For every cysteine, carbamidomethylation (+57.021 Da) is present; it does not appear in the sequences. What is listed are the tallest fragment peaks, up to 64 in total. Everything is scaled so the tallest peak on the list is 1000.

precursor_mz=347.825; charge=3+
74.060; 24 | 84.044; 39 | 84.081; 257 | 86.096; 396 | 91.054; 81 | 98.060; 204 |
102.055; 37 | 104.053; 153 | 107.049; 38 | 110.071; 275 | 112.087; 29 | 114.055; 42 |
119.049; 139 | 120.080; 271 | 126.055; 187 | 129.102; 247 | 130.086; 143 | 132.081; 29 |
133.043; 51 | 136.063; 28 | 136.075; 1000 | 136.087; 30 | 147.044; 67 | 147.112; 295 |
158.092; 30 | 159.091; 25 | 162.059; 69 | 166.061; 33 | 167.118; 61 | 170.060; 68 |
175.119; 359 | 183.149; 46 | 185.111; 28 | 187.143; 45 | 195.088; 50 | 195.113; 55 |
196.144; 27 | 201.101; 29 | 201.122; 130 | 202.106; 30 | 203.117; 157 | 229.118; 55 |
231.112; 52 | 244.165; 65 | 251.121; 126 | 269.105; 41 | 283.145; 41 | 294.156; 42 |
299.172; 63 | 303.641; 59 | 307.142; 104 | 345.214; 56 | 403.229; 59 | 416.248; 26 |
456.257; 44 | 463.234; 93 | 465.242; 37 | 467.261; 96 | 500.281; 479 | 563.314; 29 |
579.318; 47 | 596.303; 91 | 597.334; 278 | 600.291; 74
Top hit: YFMHGVCK
Estimated confidence: 95%
Elemental formula: C47H68N12O11S2 | Monoisotopic mass: 1040.4572 Da | Matched intensity: 42% | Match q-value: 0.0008 | Species: Homo sapiens | Measured neutral mass: 1040.453 Da | Order taken from the database: Y1-M3, G5-V6
Matched peaks:
y1++: 74.06
imm. K-NH3: 84.08
imm. M: 104.05
imm. H: 110.07
imm. F: 120.08
y1-H2O: 129.10
y1-NH3: 130.09
imm. C(cam): 133.04
imm. Y: 136.08
y1: 147.11
a2: 283.15
internal HGV: 294.16
y2: 307.14
y4: 463.23
y5: 600.29

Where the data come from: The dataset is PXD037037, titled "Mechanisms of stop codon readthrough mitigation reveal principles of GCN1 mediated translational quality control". Organisms in this study: Caenorhabditis elegans and Homo sapiens. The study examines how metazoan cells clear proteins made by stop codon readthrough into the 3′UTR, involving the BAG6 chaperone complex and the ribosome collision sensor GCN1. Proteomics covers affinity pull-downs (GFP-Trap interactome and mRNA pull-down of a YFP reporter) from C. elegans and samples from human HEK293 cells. Enzyme used for proteolysis: trypsin. The instrument was Q Exactive HF, and the fragmentation method was HCD.